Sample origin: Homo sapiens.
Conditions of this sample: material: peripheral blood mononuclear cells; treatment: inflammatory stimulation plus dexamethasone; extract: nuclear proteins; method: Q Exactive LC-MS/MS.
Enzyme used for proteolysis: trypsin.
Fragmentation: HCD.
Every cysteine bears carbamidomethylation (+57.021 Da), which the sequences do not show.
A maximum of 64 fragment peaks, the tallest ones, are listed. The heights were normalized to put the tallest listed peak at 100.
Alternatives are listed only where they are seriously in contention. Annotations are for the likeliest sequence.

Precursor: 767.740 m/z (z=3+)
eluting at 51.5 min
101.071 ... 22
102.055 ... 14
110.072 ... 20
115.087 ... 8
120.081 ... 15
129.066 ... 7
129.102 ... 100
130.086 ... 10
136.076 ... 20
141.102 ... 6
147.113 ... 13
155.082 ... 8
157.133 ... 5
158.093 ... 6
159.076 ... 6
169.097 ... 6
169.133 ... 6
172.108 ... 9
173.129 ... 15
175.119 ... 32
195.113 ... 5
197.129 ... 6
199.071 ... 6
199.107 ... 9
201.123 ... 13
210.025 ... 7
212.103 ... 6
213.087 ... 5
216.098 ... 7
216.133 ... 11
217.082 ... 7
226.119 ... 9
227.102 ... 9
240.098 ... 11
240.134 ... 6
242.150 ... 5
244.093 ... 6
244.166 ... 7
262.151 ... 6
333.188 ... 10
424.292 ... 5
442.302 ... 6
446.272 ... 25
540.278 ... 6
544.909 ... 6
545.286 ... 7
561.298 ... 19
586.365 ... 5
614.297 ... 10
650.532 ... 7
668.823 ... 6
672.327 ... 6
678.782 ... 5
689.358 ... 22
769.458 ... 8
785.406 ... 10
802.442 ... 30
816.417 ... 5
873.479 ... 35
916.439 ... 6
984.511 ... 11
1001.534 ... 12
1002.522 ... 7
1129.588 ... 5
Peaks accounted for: 175.12 is y1, 262.15 is y2, 333.19 is y3, 446.27 is y4, 561.30 is y5, 689.36 is y6, 802.44 is y7, 873.48 is y8, 1001.53 is y9, 1129.59 is y10, 201.12 is b2, 442.30 is b4, 158.09 is y1-17, 672.33 is y6-17, 984.51 is y9-17, 424.29 is b4-18, 173.13 is a2, 101.07 is Q immonium, 102.06 is E immonium
Suggested sequence: LSKLTKEDEQQQALQDIASR, 0.99
PTMs: none; Chemical formula: C96H165N29O36; Theoretical neutral mass: 2300.1972 Da; Cleavages seen: 12 of 19; Protein match: DNA ligase 3 (LIG3, P49916); Residues: 384-403